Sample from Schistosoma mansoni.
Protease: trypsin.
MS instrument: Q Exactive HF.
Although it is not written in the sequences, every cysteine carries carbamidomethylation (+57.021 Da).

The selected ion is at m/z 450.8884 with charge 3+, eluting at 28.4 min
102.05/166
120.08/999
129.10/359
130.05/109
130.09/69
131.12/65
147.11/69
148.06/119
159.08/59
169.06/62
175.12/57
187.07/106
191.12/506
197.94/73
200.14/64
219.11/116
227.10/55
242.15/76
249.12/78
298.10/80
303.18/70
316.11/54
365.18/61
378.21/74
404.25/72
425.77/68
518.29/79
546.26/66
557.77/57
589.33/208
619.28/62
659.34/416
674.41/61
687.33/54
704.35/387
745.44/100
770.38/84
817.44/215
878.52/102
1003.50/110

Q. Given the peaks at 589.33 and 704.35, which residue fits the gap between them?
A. That is a gap of 115.02, so it matches aspartate (D) (residue mass 115.03).

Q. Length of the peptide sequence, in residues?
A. It contains 12 residues.

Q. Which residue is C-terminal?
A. K, that is, lysine.

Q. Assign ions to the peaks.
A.
| m/z | ion |
|---|---|
| 102.05 | immonium E |
| 120.08 | immonium F |
| 129.10 | y1-H2O |
| 130.09 | y1-NH3 |
| 147.11 | y1 |
| 159.08 | int EG-CO |
| 169.06 | int EG-H2O |
| 187.07 | int EG |
| 191.12 | a2 |
| 219.11 | b2 |
| 298.10 | int EGE-H2O |
| 316.11 | int EGE |
| 404.25 | y3 |
| 518.29 | y4 |
| 557.77 | y10-H2O(2+) |
| 589.33 | y5 |
| 687.33 | y6-NH3 |
| 704.35 | y6 |
| 817.44 | y7 |
| 1003.50 | y9 |

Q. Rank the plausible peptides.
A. AFEGELDANKEK - firm

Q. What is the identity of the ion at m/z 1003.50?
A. m/z: 1003.50 | Ion: y9 | Description: the last 9 residues (GELDANKEK), charge 1+

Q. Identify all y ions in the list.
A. y1, y3, y4, y5, y6, y7 and y9.

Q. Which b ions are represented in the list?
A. b2.